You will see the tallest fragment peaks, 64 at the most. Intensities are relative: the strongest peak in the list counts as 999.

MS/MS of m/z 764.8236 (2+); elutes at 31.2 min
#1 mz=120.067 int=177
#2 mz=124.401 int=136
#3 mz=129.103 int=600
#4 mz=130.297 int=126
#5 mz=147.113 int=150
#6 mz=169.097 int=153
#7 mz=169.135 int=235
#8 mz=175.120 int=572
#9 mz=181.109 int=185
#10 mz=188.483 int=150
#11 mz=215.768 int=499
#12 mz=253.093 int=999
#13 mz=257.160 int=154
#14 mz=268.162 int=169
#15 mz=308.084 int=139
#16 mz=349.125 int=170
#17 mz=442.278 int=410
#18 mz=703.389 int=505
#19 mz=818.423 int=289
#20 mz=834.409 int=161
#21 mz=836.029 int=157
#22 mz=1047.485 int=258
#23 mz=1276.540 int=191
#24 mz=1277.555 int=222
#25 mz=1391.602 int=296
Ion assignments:
* 175.120 = y1 +R
* 442.278 = y4 +PAV
* 703.389 = y6 +FN
* 818.423 = y7 +D
* 1047.485 = y9 +ND
* 1276.540 = y11 +ND
* 1391.602 = y12 +D
* 253.093 = b2 +HD
* 257.160 = y2-NH3
* 349.125 = b3-H2O
* 169.097 = PA internal
Top hit: HDNDNDDFNPAVR
Confidence: secure
Mods: none; Chemical formula: C62H89N21O25; Calculated mass: 1527.6338 Da; Precursor mass error: -0.8 ppm; Explained intensity: 56%; Cleavages seen: 7 of 12; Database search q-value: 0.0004; Protein: DUF7721 domain-containing protein (NFIA_098410, A1DBH1); Location: 24-36; Residues whose order the peaks leave open: N3-D4, N5-D6, F8-N9, P10-V12

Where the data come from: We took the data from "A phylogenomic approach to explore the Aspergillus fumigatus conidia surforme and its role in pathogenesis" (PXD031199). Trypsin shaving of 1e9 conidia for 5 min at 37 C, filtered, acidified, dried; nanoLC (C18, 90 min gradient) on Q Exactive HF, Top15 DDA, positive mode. Recorded for this sample: material: conidial surface peptides (trypsin shaving); medium: potato dextrose agar. Proteolysis: trypsin. Spectra from Q Exactive HF.